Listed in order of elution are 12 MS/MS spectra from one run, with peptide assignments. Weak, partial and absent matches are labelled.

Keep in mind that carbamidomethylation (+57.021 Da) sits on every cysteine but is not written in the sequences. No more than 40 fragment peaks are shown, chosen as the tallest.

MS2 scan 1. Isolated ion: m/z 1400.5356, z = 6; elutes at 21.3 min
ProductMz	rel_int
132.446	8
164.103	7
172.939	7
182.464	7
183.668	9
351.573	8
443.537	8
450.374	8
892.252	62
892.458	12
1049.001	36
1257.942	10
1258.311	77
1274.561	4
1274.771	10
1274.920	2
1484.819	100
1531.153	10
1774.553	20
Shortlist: not identified

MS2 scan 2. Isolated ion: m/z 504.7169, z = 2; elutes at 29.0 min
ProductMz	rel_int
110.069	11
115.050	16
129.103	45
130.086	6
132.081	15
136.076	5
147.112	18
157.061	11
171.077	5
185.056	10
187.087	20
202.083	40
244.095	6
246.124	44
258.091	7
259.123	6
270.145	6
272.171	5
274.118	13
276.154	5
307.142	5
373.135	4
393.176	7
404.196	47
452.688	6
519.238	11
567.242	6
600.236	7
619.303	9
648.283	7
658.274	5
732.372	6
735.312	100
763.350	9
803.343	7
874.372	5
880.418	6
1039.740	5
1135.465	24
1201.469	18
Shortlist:
- SWSENEEK (90%)
Peak annotations: 147.112 [y1] | 276.154 [y2] | 519.238 [y4] | 648.283 [y5] | 735.312 [y6] | 274.118 [b2] | 129.103 [y1-H2O] | 130.086 [y1-NH3] | 452.688 [y7-NH3++] | 246.124 [a2] | 373.135 [internal-ENE]

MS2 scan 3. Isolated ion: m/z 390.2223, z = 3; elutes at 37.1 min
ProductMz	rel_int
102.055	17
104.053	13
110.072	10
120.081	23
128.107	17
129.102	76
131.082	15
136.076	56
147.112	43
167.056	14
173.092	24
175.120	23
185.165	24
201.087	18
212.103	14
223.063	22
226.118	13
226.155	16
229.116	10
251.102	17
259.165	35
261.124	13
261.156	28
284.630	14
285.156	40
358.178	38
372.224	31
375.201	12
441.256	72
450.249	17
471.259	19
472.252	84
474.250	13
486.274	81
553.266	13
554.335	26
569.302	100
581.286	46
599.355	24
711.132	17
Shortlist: no reliable match
Several fragments fit a peptide of similar m/z: KPPYIPPNNK (3+), giving 147.112 [y1] | 226.155 [b2] | 261.156 [y2] | 375.201 [y3] | 472.252 [y4] | 486.274 [b4] | 569.302 [y5] | 599.355 [b5]

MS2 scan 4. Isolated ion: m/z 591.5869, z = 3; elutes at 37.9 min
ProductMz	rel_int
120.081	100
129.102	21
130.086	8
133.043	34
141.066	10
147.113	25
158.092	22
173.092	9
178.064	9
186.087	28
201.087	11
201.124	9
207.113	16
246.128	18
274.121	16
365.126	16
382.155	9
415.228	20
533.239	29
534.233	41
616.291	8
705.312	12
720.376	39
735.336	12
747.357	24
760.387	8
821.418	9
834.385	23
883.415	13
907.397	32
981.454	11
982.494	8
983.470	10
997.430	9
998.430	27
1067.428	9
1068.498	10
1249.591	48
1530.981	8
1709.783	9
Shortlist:
- FGCCPDSQTPAHGPNK (90%)
Peak annotations: 147.113 [y1] | 415.228 [y4] | 720.376 [y7] | 821.418 [y8] | 365.126 [b3] | 129.102 [y1-H2O] | 130.086 [y1-NH3] | 616.291 [y12-NH3++] | 120.081 [imm. F] | 133.043 [imm. C(cam)]

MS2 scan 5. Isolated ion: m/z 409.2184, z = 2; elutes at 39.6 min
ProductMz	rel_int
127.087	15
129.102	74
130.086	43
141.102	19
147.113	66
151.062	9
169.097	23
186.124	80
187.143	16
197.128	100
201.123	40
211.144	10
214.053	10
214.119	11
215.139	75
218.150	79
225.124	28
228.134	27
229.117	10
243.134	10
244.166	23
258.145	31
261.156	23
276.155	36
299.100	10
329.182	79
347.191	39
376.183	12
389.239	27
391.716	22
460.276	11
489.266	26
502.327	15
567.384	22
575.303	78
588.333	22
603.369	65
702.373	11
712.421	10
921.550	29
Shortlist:
- ELDIEAK (95%)
Peak annotations: 147.113 [y1] | 218.150 [y2] | 347.191 [y3] | 460.276 [y4] | 575.303 [y5] | 243.134 [b2] | 129.102 [y1-H2O] | 130.086 [y1-NH3] | 201.123 [y2-NH3] | 329.182 [y3-H2O] | 225.124 [b2-H2O] | 215.139 [a2] | 229.117 [internal-LD]
Likely interfering peptide: INVLDNK (2+), giving 228.134 [b2] | 261.156 [y2] | 376.183 [y3] | 489.266 [y4] | 588.333 [y5] | 702.373 [y6]

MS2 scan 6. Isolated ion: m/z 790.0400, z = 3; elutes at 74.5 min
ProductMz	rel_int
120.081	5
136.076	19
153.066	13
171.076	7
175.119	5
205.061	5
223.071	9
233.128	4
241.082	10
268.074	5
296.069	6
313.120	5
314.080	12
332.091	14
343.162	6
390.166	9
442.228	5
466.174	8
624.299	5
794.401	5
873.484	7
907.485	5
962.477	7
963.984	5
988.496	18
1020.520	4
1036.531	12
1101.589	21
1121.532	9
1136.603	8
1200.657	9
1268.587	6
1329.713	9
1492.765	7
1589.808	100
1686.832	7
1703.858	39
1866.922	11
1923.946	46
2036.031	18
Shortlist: not identified

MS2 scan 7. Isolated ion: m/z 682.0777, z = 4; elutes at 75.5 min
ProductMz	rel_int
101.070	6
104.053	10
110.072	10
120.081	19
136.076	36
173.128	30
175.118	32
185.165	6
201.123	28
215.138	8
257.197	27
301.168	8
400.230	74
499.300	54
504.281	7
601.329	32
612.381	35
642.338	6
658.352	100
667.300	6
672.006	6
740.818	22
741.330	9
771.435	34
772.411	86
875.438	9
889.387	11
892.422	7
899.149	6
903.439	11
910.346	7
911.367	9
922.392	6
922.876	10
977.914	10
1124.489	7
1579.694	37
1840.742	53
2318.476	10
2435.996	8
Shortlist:
- YFHKEEHYQAM(ox)VM(ox)DLLGPSLER (90%)
Peak annotations: 175.118 [y1] | 504.281 [y4] | 601.329 [y5] | 301.168 [y5++] | 658.352 [y6] | 771.435 [y7] | 667.300 [b10++] | 740.818 [b11++] | 1579.694 [b12] | 173.128 [internal-SL-CO] | 201.123 [internal-SL] | 101.070 [imm. Q] | 104.053 [imm. M] | 110.072 [imm. H] | 120.081 [imm. F] | 136.076 [imm. Y]

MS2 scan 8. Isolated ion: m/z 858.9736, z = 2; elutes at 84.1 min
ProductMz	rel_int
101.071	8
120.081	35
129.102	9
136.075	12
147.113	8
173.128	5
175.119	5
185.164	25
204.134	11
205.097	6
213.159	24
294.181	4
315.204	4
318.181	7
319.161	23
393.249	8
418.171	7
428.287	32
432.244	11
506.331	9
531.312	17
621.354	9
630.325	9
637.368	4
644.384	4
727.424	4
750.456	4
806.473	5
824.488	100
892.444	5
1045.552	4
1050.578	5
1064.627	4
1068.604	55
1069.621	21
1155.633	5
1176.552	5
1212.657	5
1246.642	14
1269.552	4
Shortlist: no peptide assigned

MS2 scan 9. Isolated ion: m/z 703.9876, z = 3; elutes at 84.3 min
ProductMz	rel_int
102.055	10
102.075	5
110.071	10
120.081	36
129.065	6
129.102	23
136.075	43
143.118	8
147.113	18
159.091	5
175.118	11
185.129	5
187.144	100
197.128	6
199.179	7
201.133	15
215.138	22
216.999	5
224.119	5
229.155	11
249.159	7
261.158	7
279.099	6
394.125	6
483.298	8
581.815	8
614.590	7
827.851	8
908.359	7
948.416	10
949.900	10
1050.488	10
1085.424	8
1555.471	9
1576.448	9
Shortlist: unknown

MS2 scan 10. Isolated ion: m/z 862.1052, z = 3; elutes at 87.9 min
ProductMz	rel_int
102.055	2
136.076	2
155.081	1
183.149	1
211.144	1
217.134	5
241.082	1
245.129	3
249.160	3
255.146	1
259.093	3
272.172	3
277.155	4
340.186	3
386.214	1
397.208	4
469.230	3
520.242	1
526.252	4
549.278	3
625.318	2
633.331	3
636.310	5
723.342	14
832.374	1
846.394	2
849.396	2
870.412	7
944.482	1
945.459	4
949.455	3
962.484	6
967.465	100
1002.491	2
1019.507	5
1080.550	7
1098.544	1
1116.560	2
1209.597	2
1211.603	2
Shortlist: no confident match

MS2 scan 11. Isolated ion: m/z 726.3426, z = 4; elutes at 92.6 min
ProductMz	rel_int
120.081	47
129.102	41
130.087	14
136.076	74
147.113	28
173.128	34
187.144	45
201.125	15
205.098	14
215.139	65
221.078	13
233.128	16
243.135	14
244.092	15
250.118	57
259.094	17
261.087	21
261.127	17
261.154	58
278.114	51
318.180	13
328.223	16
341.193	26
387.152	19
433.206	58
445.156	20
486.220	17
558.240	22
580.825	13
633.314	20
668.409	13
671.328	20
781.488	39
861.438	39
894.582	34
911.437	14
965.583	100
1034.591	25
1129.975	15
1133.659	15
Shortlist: no confident match

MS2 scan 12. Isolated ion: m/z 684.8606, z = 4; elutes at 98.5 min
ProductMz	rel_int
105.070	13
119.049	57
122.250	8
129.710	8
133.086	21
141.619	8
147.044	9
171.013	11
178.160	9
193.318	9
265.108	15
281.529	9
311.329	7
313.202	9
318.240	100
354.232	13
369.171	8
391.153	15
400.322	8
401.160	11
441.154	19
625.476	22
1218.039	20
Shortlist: none found

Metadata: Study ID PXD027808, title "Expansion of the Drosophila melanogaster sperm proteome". Organism of origin: Drosophila melanogaster. Sample conditions: strain: w1118; material: sperm from seminal vesicles; time: 7 days old; medium: cornmeal medium. Digestion was done with trypsin. Note that the instrument was Q Exactive.